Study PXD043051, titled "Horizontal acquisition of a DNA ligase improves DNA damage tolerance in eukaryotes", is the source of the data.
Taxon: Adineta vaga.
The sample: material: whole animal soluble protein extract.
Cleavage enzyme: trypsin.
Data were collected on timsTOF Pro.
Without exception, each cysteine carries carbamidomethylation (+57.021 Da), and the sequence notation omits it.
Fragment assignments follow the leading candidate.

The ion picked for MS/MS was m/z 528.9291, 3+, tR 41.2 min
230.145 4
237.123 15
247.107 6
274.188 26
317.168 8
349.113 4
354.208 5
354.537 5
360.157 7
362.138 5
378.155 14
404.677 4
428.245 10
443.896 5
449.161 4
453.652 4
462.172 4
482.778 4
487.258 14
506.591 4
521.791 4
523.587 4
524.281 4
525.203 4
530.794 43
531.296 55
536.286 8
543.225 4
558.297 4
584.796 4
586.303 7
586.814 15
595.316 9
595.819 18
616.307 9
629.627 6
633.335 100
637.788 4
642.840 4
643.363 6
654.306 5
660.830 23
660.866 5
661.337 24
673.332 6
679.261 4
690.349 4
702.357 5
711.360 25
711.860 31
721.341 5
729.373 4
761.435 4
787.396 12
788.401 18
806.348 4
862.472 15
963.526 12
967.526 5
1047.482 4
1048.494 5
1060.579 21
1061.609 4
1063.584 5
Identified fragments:
237.123 → a2
247.107 → b2-18
274.188 → y2
317.168 → y5^2
360.157 → internal PFD
362.138 → internal TME
521.791 → y9-18^2
525.203 → b4
530.794 → y9^2
531.296 → y9^2+i
536.286 → y4
586.303 → y10-18^2
595.316 → y10^2
616.307 → y5-17
633.335 → y5
660.830 → y11^2
661.337 → y11^2+i
702.357 → y12-18^2
711.360 → y12^2
711.860 → y12^2+i
761.435 → y6
806.348 → b7-18
862.472 → y7
963.526 → y8
1060.579 → y9
Assignment: YTMEPTTKPFDVR
Reliability: firm, 99%
Mods: none | Formula: C71H109N17O22S | Calculated mass: 1583.7654 Da | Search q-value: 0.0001 | Precursor neutral mass: 1583.765 Da